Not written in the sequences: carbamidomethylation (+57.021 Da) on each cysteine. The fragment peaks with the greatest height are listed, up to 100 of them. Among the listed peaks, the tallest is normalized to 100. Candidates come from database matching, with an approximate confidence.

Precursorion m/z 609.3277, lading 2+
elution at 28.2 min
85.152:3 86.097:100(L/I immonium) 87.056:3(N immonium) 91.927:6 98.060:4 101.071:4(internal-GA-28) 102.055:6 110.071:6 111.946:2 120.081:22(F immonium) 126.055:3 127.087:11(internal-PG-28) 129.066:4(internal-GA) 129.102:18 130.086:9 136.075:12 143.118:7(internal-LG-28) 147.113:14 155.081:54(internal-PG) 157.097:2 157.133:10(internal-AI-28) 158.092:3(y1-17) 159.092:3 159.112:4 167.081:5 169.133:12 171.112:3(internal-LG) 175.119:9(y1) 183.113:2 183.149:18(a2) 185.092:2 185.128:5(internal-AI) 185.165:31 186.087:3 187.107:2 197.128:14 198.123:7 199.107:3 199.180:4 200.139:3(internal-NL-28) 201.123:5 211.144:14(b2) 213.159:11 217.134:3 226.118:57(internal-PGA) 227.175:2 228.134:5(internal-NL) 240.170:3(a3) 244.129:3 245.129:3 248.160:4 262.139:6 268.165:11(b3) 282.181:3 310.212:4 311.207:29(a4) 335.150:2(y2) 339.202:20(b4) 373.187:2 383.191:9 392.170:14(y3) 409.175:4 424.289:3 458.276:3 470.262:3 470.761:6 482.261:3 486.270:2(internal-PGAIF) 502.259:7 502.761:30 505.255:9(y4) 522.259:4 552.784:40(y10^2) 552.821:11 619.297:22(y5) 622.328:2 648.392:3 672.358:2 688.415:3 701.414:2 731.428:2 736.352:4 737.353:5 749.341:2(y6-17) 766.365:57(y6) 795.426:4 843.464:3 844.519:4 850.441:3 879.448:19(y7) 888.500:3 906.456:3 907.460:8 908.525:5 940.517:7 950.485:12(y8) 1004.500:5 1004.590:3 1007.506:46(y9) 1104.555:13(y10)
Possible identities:
  IPGAIFNLGCR (confidence 99%)
Mods: only the fixed ones | Elemental formula: C54H88N16O14S | Calculated mass: 1216.6387 Da | Matched intensity: 63% | Protein's organism: Acetivibrio thermocellus | Precursor neutral mass: 1216.641 Da
Looks chimeric with: VLPGIDVLM(ox)DK [z=2] - y1 147.113, b2 213.159, y2 262.139, b3 310.212, y3 409.175, y4 522.259, y6 736.352, y8 906.456

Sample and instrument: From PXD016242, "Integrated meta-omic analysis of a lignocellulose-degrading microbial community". Recorded for this sample: organism: SEM1b microbial consortium (Ruminiclostridium thermocellum, Coprothermobacter proteolyticus, Methanothermobacter thermautotrophicus and others); material: cells from culture; medium: spruce cellulose medium; time: 18 h. Protease used: trypsin. Run on Q Exactive, fragmented with HCD.